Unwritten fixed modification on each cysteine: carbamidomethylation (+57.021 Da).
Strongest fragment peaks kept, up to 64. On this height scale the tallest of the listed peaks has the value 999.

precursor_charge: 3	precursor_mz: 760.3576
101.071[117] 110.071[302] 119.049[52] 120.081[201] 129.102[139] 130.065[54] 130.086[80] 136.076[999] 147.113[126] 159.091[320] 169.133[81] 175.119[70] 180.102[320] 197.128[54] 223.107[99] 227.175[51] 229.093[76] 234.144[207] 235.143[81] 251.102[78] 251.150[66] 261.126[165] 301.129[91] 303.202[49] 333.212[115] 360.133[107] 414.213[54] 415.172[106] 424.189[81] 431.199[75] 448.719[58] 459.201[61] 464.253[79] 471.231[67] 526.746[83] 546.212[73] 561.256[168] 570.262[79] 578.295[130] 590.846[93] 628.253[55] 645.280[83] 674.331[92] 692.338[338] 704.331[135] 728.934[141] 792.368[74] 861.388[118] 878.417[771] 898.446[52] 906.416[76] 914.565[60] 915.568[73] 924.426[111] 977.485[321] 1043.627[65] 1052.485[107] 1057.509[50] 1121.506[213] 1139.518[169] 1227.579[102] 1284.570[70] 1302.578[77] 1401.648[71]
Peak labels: 136.076 imm Y, 878.417 y7, 692.338 y6, 977.485 y8, 159.091 imm W, 110.071 imm H, 1121.506 b9-H2O, 234.144 y2, 1139.518 b9, 561.256 b9-H2O 2+, 261.126 b2, 129.102 y1-H2O, 578.295 y5, 147.113 y1, 861.388 y7-NH3, 101.071 imm Q, 333.212 y3, 924.426 b7, 360.133 internal-NNM, 1052.485 b8, 415.172 internal-WNN, 1227.579 y10, 223.107 internal-SY-CO, 674.331 b5, 301.129 internal-WN, 526.746 b8 2+, 424.189 b3, 130.086 y1-NH3, 464.253 y4, 570.262 b9 2+, 251.102 internal-SY, 1302.578 b10, 906.416 b7-H2O, 229.093 internal-NN, 431.199 y7-NH3 2+, 546.212 internal-WNNM, 1401.648 b11, 1284.570 b10-H2O, 251.150 internal-IH, 459.201 internal-NNMV, 414.213 internal-YIH, 197.128 b2-CH4SO
Leading candidate: LM(+15.99)YIHSYQSYVWNNMVSK
How sure: 0.99
PTMs: oxidation on M2 | Chemical formula: C104H151N25O29S2 | Theoretical neutral mass: 2278.0551 Da | Precursor mass error: -1.8 ppm | Intensity explained: 78% | Bonds covered: 14 of 17 | From protein: Pseudouridylate synthase 7 homolog (PUS7, Q96PZ0)

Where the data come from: Biological source: Homo sapiens. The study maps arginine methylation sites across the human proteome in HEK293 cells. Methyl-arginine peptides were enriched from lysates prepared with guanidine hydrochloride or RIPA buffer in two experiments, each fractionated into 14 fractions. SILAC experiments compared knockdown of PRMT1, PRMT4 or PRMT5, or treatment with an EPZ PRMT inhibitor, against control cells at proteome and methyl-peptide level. The sample: strain: HEK293; material: cells; method: SILAC labelling; fraction: 13. Enzyme used for proteolysis: trypsin. The data were collected using HCD fragmentation.